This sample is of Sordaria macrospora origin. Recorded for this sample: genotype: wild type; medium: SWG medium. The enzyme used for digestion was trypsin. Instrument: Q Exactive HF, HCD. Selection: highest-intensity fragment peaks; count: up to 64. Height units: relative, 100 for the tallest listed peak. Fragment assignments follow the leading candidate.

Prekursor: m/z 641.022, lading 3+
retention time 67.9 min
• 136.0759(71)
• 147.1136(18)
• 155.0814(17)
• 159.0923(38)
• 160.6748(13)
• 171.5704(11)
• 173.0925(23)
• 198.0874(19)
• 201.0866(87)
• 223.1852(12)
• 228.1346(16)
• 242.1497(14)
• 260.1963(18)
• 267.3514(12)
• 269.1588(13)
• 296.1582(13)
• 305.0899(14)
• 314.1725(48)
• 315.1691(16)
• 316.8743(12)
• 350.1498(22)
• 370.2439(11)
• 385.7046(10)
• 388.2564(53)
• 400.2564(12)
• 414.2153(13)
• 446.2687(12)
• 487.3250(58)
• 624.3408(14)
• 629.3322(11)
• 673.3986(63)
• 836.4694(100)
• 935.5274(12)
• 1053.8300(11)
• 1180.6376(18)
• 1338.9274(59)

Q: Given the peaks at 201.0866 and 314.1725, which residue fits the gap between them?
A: Between the peaks lies a gap of 113.0859, matching leucine or isoleucine (L/I), for which the residue mass is 113.0841.

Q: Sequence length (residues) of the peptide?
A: 18 residues.

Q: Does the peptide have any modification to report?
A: Negative.

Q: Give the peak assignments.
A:
836.4694,y6
201.0866,b2
136.0759,imm(Y)
673.3986,y5
487.3250,y4
388.2564,y3
314.1725,b3
159.0923,imm(W)
173.0925,a2
350.1498,int YW
1180.6376,y10
260.1963,y2
147.1136,y1
315.1691,int GTGV
228.1346,int VQ
624.3408,b7-18
242.1497,int QL
414.2153,int WVQ
296.1582,b3-18
935.5274,y7
370.2439,y3-18

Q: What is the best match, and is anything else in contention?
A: EAIIGTGVSGTVYWVQLK
P(correct): 0.99
Alternative assignments: nothing close

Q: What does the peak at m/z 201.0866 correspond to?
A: m/z 201.0866 represents b2, namely the first 2 residues (EA), charge 1+.

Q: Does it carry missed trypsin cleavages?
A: None were missed.